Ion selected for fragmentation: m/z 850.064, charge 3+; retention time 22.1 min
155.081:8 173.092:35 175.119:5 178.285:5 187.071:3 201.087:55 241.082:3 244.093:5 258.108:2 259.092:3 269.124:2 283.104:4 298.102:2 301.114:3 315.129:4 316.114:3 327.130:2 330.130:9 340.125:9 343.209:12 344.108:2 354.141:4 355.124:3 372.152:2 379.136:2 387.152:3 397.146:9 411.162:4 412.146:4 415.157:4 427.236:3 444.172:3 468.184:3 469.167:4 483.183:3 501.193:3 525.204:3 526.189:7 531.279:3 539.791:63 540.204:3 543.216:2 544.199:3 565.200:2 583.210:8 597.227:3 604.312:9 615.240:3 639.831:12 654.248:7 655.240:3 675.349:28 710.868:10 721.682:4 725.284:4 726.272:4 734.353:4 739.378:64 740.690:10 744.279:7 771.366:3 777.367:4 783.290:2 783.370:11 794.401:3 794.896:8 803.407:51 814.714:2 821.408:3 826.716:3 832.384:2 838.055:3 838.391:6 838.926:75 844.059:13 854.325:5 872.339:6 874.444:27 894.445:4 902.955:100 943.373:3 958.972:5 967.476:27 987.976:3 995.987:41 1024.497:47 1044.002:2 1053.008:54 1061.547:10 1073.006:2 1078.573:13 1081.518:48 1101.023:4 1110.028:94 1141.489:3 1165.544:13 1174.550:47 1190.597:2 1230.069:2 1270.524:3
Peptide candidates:
1. AEEGGGGGEGAAQGAAAEPGAGPAREPAR	99%
Modifications: none
Calculated monoisotopic mass: 2547.1698 Da
Explained intensity: 88%
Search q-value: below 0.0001
From protein: TBC1 domain family member 2B (TBC1D2B, Q9UPU7)
Protein positions: 8-36
Residues the ladder does not order: A1-E2, P19-A21, G22-E26, P27-A28
Explained peaks:
902.955,y20^2
1110.028,y26^2
838.926,y18^2
739.378,y16^2
539.791,y11^2
201.087,b2
1053.008,y24^2
803.407,y17^2
1081.518,y25^2
1024.497,y23^2
1174.550,y27^2
995.987,y22^2
173.092,a2
675.349,y14^2
874.444,y19^2
967.476,y21^2
1165.544,y27-H2O^2
1078.573,y11
844.059,precursor-H2O^3
639.831,y13^2
343.209,y3
783.370,y27^3
710.868,y15^2
1061.547,y11-NH3
604.312,y12^2
330.130,b3
794.896,y17-NH3^2
155.081,int PG
744.279,b9
872.339,b11
958.972,y21-NH3^2
854.325,b11-H2O
244.093,int EGG
175.119,y1
894.445,y20-NH3^2
1101.023,y26-H2O^2
726.272,b9-H2O
315.129,int GEGA
187.071,int EG
794.401,y17-H2O^2
597.227,b8-H2O
301.114,int EGGG
387.152,b4
427.236,y8^2
259.092,int EE
1270.524,b16
501.193,b6
241.082,int EE-H2O
483.183,b6-H2O
531.279,y11-NH3^2
444.172,b5
540.204,b7-H2O
943.373,b12
615.240,b8
316.114,int EEG
1073.006,y25-NH3^2
1044.002,y24-H2O^2
1230.069,y28-H2O^2
783.290,b10-H2O
298.102,int EEG-H2O
258.108,int EGA
1190.597,y12-NH3

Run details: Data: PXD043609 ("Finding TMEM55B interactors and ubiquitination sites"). The specimen is from Homo sapiens. Sample conditions: strain: U2OS; material: cells; genotype: overexpression of TMEM55B-GFP; extract: GFP immunoprecipitation, gel bands. Proteolytic enzyme: trypsin. Acquisition: HCD on Orbitrap Fusion Lumos.